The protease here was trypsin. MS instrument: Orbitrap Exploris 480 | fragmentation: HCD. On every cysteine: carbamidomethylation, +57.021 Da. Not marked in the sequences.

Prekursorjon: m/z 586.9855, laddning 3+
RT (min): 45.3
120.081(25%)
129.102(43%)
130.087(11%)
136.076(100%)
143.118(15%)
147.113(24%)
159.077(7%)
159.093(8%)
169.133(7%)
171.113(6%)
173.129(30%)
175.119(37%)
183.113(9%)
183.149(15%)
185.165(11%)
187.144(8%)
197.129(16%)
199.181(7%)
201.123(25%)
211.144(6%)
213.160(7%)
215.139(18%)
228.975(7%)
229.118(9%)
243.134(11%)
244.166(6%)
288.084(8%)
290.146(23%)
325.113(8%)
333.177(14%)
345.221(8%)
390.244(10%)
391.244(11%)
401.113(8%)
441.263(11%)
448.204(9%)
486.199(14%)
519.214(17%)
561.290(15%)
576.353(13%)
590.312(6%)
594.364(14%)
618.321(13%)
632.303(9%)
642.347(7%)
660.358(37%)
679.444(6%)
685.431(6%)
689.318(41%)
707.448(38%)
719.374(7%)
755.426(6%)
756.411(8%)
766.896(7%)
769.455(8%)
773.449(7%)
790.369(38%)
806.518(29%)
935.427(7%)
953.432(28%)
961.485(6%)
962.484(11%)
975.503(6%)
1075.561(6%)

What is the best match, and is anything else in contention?
- KGLPPTLVYTGLNDDR (99%)

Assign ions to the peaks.
136.076 = imm Y; 689.318 = y6+; 707.448 = b7+; 790.369 = y7+; 175.119 = y1+; 806.518 = b8+; 953.432 = y8+; 290.146 = y2+; 215.139 = internal TL; 519.214 = y4+; 197.129 = internal TL-H2O; 143.118 = internal GL-CO; 183.149 = internal LP-CO; 594.364 = b6+; 576.353 = b6-H2O+; 185.165 = internal LV-CO; 632.303 = y5+; 187.144 = internal TL-CO; 345.221 = b7-H2O++; 213.160 = internal LV; 935.427 = y8-H2O+; 159.077 = internal TG; 171.113 = internal GL; 211.144 = internal LP

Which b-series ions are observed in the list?
b6, b7 and b8.